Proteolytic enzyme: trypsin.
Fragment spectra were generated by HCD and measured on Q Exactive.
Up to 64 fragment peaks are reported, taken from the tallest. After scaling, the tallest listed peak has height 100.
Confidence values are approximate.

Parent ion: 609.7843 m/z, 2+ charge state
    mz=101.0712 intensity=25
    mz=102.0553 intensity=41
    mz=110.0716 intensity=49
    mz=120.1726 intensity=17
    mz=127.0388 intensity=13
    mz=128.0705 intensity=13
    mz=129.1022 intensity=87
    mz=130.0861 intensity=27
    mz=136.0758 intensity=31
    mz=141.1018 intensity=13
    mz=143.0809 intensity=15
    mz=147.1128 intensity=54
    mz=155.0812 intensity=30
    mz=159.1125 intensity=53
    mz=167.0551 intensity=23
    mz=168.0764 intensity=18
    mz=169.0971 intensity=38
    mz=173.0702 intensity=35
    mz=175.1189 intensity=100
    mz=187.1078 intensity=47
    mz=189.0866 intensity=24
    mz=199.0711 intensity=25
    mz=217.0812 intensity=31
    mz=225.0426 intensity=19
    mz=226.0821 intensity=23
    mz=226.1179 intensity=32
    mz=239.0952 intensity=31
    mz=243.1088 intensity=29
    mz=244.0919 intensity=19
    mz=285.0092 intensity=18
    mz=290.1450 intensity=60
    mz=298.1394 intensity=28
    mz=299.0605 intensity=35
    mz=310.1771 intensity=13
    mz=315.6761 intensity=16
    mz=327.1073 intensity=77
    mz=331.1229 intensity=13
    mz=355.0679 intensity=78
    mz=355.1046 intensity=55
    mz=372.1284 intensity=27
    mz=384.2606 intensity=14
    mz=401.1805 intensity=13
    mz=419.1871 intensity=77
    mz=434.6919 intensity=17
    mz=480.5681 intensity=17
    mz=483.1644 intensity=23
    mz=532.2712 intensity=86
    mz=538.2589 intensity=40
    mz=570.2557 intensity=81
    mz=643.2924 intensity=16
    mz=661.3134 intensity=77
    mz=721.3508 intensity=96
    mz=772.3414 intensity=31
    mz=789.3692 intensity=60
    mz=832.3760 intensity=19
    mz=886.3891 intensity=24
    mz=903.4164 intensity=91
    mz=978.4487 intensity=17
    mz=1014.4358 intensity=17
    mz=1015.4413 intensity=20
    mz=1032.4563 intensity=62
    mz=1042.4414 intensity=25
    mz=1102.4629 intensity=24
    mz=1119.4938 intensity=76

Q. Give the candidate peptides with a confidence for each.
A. VSENQEIEDR
Probability: 99%
Other candidates: none close

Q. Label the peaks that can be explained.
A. 101.0712 -> imm. Q; 102.0553 -> imm. E; 159.1125 -> a2; 169.0971 -> b2-H2O; 175.1189 -> y1; 187.1078 -> b2; 189.0866 -> int SE-CO; 199.0711 -> int SE-H2O; 217.0812 -> int SE; 226.0821 -> int EN-H2O; 243.1088 -> int NQ; 244.0919 -> int EN; 290.1450 -> y2; 298.1394 -> b3-H2O; 331.1229 -> int SEN; 401.1805 -> y3-H2O; 419.1871 -> y3; 532.2712 -> y4; 661.3134 -> y5; 772.3414 -> y6-NH3; 789.3692 -> y6; 886.3891 -> y7-NH3; 903.4164 -> y7; 1014.4358 -> y8-H2O; 1015.4413 -> y8-H2O isotope; 1032.4563 -> y8; 1102.4629 -> y9-NH3; 1119.4938 -> y9

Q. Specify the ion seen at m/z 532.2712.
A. The peak at m/z 532.2712 belongs to y4, i.e. the last 4 residues (IEDR), charge 1+.